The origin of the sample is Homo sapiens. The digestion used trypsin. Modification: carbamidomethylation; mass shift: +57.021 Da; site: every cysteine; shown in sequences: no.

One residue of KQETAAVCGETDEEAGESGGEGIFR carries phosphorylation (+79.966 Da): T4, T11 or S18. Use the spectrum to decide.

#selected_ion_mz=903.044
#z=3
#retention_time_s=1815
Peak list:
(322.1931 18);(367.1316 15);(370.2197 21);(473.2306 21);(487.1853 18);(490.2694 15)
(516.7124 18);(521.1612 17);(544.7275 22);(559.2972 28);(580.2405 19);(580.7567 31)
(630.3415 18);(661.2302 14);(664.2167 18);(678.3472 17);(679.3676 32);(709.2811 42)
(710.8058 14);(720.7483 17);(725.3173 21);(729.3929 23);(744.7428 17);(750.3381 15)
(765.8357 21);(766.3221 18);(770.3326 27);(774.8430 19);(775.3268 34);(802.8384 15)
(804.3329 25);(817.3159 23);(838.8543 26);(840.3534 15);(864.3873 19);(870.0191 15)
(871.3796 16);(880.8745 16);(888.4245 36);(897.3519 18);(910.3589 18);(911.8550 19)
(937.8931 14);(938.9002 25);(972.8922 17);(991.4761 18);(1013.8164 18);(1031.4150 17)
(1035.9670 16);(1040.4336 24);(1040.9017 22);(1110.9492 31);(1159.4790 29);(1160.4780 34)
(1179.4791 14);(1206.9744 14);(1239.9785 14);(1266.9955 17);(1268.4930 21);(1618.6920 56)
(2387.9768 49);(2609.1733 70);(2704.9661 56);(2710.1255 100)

The modification resides on S18; written in full, KQETAAVCGETDEEAGES(+79.97)GGEGIFR. Checked against y13²⁺ at 709.2811, b16²⁺ at 838.8543 and y11 at 1159.4790: S18 fits, no fit for T11. The site that agrees with b8 at 888.4245, y21²⁺ at 1110.9492 and y11 at 1159.4790 is S18 and not T4.

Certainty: 0.99
Annotation:
| m/z | ion |
|---|---|
| 322.1931 | y2 |
| 473.2306 | b9²⁺ |
| 544.7275 | y10²⁺ |
| 580.2405 | y11²⁺ |
| 678.3472 | y6 |
| 709.2811 | y13²⁺ |
| 765.8357 | b14-H2O²⁺ |
| 766.3221 | b14-NH3²⁺ |
| 774.8430 | b14²⁺ |
| 817.3159 | y15²⁺ |
| 838.8543 | b16²⁺ |
| 888.4245 | b8 |
| 897.3519 | precursor-NH3³⁺ |
| 910.3589 | y17²⁺ |
| 937.8931 | b18-H3PO4²⁺ |
| 1031.4150 | y9 |
| 1110.9492 | y21²⁺ |
| 1159.4790 | y11 |
| 1160.4780 | y11 iso1 |
| 1266.9955 | b24²⁺ |